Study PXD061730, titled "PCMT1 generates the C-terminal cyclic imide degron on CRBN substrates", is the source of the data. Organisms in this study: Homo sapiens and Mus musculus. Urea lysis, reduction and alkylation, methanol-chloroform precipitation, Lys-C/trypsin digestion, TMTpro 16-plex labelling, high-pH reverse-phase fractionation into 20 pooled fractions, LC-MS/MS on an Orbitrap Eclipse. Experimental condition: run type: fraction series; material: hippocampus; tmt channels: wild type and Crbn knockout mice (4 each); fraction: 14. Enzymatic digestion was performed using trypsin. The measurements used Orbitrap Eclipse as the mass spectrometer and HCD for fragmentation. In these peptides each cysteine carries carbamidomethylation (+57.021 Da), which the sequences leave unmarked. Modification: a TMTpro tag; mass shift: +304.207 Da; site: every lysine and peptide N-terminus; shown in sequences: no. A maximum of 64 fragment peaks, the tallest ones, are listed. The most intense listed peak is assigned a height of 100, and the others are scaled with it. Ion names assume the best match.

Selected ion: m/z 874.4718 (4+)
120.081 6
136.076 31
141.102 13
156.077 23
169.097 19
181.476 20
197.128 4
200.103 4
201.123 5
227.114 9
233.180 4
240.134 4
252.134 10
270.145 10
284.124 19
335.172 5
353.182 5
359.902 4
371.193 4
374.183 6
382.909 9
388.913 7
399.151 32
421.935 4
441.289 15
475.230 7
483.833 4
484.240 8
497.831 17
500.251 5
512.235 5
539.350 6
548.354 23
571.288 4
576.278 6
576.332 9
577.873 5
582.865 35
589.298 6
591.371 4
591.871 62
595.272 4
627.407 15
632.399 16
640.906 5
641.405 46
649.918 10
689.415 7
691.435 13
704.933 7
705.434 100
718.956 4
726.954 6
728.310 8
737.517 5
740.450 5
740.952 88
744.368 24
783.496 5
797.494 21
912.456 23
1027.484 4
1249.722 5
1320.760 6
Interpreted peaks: y(1) +H = 156.077, y(2) +A = 227.114, y(3) +F = 374.183, y(4) +T = 475.230, y(5) +T = 576.278, y(7) +PA = 744.368, y(9) +PA = 912.456, y(10) +D = 1027.484, b(1) +K = 737.517, b(3)²⁺ +GS = 441.289, b(4)²⁺ +I = 497.831, b(5)²⁺ +T = 548.354, b(6)²⁺ +S = 591.871, b(7)²⁺ +V = 641.405, b(8)²⁺ +Q = 705.434, b(9)²⁺ +A = 740.952, b(10)²⁺ +I = 797.494, b(5)-H2O²⁺ = 539.350, b(6)-H2O²⁺ = 582.865, b(7)-H2O²⁺ = 632.399, PA-CO internal = 141.102, PA internal = 169.097, VP internal = 197.128, QA internal = 200.103, SI internal = 201.123, APA internal = 240.134, PAT-H2O internal = 252.134, PAT internal = 270.145, PAD internal = 284.124, PATT internal = 371.193, PADD internal = 399.151, PADDL internal = 512.235, PATTFA internal = 589.298, imm(F) = 120.081, imm(Y) = 136.076
Suggested sequence: KGSITSVQAIYVPADDLTDPAPATTFAH
Estimated probability: 0.99
Competing matches: none close
Mods: only the fixed ones
Calculated monoisotopic mass: 3493.8590 Da
Error: -0.3 ppm
Intensity explained: 78%
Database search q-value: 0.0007
Observed mass: 3493.858 Da
Order not fixed by the main ion series: G2-S3, Y11-T18, P20-A21, P22-A23